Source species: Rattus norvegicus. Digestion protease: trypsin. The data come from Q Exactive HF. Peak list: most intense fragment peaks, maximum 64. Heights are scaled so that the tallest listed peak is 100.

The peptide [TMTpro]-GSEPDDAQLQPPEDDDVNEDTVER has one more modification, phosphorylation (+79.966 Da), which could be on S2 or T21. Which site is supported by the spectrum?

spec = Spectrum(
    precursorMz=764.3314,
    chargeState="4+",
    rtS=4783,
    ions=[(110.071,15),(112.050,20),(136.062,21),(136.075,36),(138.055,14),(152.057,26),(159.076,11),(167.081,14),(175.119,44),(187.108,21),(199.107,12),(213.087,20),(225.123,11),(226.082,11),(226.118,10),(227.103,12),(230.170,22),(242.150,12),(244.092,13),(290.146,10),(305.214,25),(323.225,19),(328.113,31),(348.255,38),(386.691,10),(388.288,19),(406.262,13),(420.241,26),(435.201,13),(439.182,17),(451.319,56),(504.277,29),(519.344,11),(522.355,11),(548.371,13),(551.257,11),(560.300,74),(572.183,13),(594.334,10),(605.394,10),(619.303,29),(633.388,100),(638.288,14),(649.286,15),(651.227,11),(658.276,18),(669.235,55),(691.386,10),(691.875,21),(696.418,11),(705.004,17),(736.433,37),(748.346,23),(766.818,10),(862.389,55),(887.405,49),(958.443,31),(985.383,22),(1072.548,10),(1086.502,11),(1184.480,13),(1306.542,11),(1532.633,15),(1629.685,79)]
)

Answer: S2 ([TMTpro]-GS[Phospho]EPDDAQLQPPEDDDVNEDTVER). There is a fit between y5 at 619.303, y7 at 862.389 and y14 at 1629.685 and S2, and none between y5 at 619.303, y7 at 862.389 and y14 at 1629.685 and T21.

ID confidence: 99%
Fragment annotation:
1629.685 y14
560.300 b3-H3PO4
862.389 y7
669.235 internal PPEDDD
887.405 b6-H3PO4
175.119 y1
328.113 internal PDD
958.443 b7-H3PO4
619.303 y5
504.277 y4
305.214 intact tag
748.346 y6
985.383 b6
658.276 b3
439.182 internal PPED
1532.633 y13
572.183 internal PEDDD
1184.480 b8
1306.542 y11
1086.502 b8-H3PO4
766.818 y13^2+